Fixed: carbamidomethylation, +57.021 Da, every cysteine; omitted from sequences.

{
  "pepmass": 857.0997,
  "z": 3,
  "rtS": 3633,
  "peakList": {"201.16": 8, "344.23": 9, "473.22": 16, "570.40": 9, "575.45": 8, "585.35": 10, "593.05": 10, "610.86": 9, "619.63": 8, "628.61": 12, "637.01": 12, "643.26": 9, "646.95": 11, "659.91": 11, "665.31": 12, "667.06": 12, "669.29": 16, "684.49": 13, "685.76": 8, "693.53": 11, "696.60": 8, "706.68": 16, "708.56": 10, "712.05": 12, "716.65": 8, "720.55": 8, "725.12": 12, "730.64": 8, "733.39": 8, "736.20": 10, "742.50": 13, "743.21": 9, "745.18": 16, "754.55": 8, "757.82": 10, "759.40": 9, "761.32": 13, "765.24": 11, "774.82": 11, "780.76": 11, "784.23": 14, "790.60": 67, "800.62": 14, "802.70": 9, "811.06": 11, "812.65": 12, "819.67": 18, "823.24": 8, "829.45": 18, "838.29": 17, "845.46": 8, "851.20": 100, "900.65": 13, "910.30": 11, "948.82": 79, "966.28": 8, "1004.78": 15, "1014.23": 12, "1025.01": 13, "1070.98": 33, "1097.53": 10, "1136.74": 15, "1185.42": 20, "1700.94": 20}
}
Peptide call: ISPMDEPVPDSESPFEKVLSPLR (prob. 0.99)
PTMs: none; Calculated mass: 2568.2782 Da; Share of listed intensity explained: 38%; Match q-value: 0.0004; Protein match: Microtubule-associated protein 1B (MAP1B, A0A6J0TBL4); Residues the ladder does not order: D5-E6, S11-E12, S13-E16, L19-R23
Annotation: 201.16 b2, 585.35 y5, 637.01 y11^2+, 684.49 y6, 745.18 y13^2+, 790.60 y21^3+, 802.70 y14^2+, 812.65 y7, 819.67 y22^3+, 900.65 y16^2+, 948.82 y17^2+, 966.28 b9, 1004.78 y18-18^2+, 1070.98 y19^2+, 1136.74 y20^2+, 1185.42 y21^2+, 1700.94 y15

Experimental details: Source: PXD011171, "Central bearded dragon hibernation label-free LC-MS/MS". The sample was obtained from Pogona vitticeps. Enzyme used for proteolysis: trypsin. Measured on Orbitrap Fusion Lumos. Fragments were measured at unit resolution, so match them within 0.5 m/z.